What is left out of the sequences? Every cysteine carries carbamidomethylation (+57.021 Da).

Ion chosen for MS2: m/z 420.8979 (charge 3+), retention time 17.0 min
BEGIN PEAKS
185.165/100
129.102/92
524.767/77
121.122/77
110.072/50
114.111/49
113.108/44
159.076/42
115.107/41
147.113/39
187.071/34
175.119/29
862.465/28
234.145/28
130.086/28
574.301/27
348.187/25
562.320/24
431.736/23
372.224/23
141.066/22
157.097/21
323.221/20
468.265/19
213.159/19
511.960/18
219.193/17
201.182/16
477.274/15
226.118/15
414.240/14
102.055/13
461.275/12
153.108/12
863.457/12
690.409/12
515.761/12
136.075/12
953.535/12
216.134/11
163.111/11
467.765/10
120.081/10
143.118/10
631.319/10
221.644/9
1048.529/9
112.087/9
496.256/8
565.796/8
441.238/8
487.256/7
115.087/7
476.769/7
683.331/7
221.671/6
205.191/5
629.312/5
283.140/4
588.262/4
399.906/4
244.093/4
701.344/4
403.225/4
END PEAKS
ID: IVGEGDKTINSK
Confidence: 99%
Chemical formula: C53H93N15O20 | Calculated mass: 1259.6721 Da | From protein: Bile acid-CoA:amino acid N-acyltransferase (BAAT, Q14032) | Location: 323-334 | Protein's organism: Homo sapiens | Observed mass: 1259.672 Da | Order not shown by the fragments: none
Matched peaks:
  147.11 y1
  234.15 y2
  348.19 y3
  461.28 y4
  562.32 y5
  690.41 y6
  403.23 y7^2+
  862.47 y8
  431.74 y8^2+
  496.26 y9^2+
  1048.53 y10
  524.77 y10^2+
  574.30 y11^2+
  213.16 b2
  129.10 y1-H2O
  130.09 y1-NH3
  216.13 y2-H2O
  487.26 y9-H2O^2+
  515.76 y10-H2O^2+
  185.17 a2
  244.09 internal GEG
  102.06 immonium E

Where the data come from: Sample origin: Homo sapiens. Precursors were fragmented using HCD.